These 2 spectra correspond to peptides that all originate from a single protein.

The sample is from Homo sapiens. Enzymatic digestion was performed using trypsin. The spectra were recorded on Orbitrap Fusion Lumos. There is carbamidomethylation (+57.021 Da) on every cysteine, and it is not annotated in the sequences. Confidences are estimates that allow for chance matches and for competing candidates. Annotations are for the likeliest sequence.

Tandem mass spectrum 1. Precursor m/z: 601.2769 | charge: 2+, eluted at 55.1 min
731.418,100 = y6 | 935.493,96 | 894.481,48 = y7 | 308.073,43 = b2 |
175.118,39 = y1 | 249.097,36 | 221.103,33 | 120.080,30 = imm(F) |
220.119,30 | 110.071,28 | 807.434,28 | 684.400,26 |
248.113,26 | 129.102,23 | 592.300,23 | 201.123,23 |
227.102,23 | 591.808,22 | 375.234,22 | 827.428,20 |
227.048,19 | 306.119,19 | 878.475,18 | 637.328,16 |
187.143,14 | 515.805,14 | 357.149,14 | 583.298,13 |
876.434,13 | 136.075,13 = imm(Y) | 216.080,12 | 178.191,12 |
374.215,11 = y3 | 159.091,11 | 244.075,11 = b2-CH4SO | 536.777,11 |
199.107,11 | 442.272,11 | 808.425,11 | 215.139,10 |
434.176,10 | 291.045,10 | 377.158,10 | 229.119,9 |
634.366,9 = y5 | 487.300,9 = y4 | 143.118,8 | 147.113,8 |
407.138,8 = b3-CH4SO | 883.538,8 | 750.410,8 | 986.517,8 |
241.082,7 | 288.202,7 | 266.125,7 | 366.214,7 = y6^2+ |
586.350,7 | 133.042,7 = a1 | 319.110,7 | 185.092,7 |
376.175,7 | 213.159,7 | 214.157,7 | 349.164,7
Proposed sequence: CM(+15.99)YPFIAQR
Assignment confidence: firm

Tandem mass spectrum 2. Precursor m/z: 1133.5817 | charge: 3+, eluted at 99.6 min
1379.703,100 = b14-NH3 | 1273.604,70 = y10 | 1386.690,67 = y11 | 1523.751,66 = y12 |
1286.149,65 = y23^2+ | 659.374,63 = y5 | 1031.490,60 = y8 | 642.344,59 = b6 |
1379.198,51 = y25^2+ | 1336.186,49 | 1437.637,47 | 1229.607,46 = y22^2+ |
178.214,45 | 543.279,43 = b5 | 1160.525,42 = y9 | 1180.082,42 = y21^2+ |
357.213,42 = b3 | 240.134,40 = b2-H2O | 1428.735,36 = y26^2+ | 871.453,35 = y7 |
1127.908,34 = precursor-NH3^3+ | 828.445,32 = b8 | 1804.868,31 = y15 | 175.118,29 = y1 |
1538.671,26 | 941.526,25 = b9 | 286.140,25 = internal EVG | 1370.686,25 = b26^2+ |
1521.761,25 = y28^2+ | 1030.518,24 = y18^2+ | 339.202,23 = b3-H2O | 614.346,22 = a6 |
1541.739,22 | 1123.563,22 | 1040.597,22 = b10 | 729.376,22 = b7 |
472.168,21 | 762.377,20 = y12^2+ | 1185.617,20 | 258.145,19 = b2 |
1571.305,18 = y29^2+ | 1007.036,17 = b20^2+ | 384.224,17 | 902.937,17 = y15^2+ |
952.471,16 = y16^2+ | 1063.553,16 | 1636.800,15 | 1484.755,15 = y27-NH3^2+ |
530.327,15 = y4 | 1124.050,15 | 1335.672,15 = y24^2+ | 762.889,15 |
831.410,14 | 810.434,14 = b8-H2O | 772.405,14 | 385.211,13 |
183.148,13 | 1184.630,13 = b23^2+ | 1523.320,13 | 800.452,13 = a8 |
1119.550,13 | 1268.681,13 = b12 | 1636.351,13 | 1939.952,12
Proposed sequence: KEVGEVSVLVNNAGVVSGHHLLECPDELIER
Assignment confidence: firm

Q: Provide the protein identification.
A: Retinol dehydrogenase 10 (RDH10, Q8IZV5).

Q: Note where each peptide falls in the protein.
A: KEVGEVSVLVNNAGVVSGHHLLECPDELIER (134-164), CMYPFIAQR (320-328).

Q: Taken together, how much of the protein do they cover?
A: Sequence coverage is 12% (40 of 341 residues).